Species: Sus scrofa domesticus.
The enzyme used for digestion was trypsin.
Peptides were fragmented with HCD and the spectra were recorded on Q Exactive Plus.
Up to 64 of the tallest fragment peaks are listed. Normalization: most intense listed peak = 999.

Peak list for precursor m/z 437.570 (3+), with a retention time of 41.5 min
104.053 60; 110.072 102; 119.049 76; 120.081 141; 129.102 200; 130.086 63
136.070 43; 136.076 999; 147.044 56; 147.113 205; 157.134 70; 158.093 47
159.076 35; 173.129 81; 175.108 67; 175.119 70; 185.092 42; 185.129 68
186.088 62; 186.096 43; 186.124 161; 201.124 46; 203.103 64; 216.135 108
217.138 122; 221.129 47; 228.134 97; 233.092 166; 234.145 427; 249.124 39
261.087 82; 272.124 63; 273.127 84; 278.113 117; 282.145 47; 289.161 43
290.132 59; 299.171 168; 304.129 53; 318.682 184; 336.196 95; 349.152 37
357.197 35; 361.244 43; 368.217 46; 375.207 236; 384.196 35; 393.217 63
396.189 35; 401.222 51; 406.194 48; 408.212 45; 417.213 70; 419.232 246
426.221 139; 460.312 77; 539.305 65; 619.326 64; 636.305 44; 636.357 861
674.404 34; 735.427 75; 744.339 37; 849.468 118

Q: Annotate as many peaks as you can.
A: 175.119 y1 +R | 289.161 y2 +N | 426.221 y3 +H | 539.305 y4 +I | 636.357 y5 +P | 318.682 y5^2+ | 735.427 y6 +V | 368.217 y6^2+ | 849.468 y7 +N | 278.113 b2 +YN | 349.152 b3 +A | 158.093 y1-NH3 | 408.212 y3-H2O | 619.326 y5-NH3 | 261.087 b2-NH3 | 157.134 AL-CO internal | 185.129 AL internal | 186.088 NA internal | 228.134 LN internal | 299.171 NAL internal | 110.072 H immonium | 136.076 Y immonium

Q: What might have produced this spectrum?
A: YNALNVPIHNR
Estimated confidence: confident

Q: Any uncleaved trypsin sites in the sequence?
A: No missed sites.